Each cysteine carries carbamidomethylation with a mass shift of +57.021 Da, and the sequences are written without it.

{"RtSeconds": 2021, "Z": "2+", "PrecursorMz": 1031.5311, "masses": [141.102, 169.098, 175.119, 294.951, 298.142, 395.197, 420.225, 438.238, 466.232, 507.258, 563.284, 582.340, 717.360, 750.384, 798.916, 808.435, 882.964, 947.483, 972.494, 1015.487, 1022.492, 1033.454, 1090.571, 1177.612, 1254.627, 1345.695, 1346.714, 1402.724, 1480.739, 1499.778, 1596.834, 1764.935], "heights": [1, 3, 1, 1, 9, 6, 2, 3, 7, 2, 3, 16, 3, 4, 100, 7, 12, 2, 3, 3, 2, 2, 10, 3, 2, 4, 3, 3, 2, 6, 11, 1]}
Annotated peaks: y18++ = 798.92, y6 = 582.34, y20++ = 882.96, y18 = 1596.83, y12 = 1090.57, b3 = 298.14, b5 = 466.23, y8 = 808.44, y17 = 1499.78, b4 = 395.20, y15 = 1345.70, y17++ = 750.38, a5 = 438.24, b2 = 169.10, b11 = 972.49, y13 = 1177.61, b8 = 717.36, y16 = 1402.72, b6 = 563.28, int(PPGPAS) = 507.26, int(PAPPG) = 420.23, y21++ = 947.48, b15 = 1254.63, b17 = 1480.74, a2 = 141.10, y1 = 175.12, y20 = 1764.94
Peptide candidates:
#1 PAEPAPPGPASPGGAPEPPAAAR - confident
Molecular formula: C91H140N26O29 | Precursor error: +9.5 ppm | Explained intensity: 95% | Bond coverage: 12 of 22 | Protein's organism: Homo sapiens

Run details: Material from Homo sapiens was analysed. Precursors were fragmented using HCD.